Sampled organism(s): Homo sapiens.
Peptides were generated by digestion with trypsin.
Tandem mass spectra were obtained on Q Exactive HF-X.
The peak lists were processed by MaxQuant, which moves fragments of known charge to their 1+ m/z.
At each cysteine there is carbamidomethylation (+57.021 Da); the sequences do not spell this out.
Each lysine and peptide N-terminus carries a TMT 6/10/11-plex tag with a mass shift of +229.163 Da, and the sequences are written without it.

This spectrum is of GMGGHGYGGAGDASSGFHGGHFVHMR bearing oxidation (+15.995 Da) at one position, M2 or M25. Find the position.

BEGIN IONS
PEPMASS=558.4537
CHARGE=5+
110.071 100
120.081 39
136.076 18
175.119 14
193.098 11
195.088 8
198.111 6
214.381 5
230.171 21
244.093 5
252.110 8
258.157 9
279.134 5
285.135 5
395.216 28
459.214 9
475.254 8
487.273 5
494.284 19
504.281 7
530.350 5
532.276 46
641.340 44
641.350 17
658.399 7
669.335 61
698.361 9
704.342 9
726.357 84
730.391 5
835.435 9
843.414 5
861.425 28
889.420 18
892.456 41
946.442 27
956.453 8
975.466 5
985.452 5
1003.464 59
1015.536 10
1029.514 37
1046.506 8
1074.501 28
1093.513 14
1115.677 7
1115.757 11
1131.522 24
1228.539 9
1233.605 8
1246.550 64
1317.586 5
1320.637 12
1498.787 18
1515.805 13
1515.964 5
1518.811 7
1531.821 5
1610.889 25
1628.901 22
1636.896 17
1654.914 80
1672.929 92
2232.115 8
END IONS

The modification must be on M25, not on M2, to fit b_5 at 669.335, b_6 at 726.357 and b_12 at 1246.550. Assigned site M25: GMGGHGYGGAGDASSGFHGGHFVHM(+15.99)R.

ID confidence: secure
Fragment annotation: 110.07: imm(H); 120.08: imm(F); 136.08: imm(Y); 175.12: y_1; 195.09: int GH; 230.17: tag ion; 244.09: int AGD; 252.11: int GGH; 258.16: y_2-CH4SO; 285.14: int FH; 395.22: y_3-CH4SO; 459.21: y_3; 475.25: b_3; 494.28: y_4-CH4SO; 504.28: a_4; 532.28: b_4; 641.34: a_5; 641.35: y_5-CH4SO; 669.34: b_5; 698.36: a_6; 726.36: b_6; 835.44: y_7-CH4SO; 861.43: a_7; 889.42: b_7; 892.46: y_8-CH4SO; 946.44: b_8; 956.45: y_8; 975.47: a_9; 985.45: b_9-H2O; 1003.46: b_9; 1029.51: y_9-CH4SO; 1046.51: a_10; 1074.50: b_10; 1093.51: y_9; 1131.52: b_11; 1228.54: b_12-H2O; 1233.61: y_11-CH4SO; 1246.55: b_12; 1317.59: b_13; 1320.64: y_12-CH4SO